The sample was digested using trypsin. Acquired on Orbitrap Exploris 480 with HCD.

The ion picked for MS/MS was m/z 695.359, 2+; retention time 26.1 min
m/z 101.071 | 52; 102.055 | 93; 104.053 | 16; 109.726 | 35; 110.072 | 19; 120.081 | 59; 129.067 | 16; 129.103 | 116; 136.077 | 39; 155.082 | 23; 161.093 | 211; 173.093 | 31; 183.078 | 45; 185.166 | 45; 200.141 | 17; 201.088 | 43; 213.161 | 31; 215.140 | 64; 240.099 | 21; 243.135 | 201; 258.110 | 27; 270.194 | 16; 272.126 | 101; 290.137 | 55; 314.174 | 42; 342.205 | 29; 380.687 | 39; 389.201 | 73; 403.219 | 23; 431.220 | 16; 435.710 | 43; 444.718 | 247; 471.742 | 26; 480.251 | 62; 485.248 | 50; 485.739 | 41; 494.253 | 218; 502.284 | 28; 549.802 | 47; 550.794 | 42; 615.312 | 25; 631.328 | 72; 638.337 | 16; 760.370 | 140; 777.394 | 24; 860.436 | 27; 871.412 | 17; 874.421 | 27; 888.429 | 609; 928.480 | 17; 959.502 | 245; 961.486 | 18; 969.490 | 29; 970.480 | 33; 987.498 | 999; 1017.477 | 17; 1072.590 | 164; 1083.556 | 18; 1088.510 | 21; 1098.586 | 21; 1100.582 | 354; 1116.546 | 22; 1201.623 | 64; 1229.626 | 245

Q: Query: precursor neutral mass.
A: From (m/z − 1.00728) × 2 we get 1388.703 Da.

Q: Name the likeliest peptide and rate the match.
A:
  LRMTEEQVIEAA (99%)

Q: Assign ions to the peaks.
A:
  101.07 imm Q
  102.06 imm E
  104.05 imm M
  161.09 y2+
  173.09 internal-EA-CO
  183.08 internal-EA-H2O
  185.17 internal-VI-CO
  201.09 internal-EA
  213.16 internal-VI
  215.14 internal-IE-CO
  240.10 internal-EQ-H2O
  243.14 internal-IE
  258.11 internal-EQ
  270.19 b2+
  272.13 y3-H2O+
  290.14 y3+
  314.17 internal-IEA
  342.21 internal-VIE
  380.69 b6++
  389.20 internal-RMT
  403.22 y4+
  435.71 b7-H2O++
  444.72 b7++
  485.74 b8-NH3++
  494.25 b8++
  502.28 b4+
  550.79 b9++
  615.31 b10++
  631.33 b5+
  760.37 b6+
  860.44 a7+
  888.43 b7+
  959.50 a8+
  969.49 b8-H2O+
  970.48 b8-NH3+
  987.50 b8+
  1072.59 a9+
  1083.56 b9-NH3+
  1100.58 b9+
  1201.62 a10+
  1229.63 b10+

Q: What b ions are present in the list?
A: b2, b4, b5, b6, b7, b8, b9 and b10.

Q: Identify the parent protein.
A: 2-isopropylmalate synthase (leuA, A0A1M6E579, Desulfofundulus thermosubterraneus), residues 111 to 122.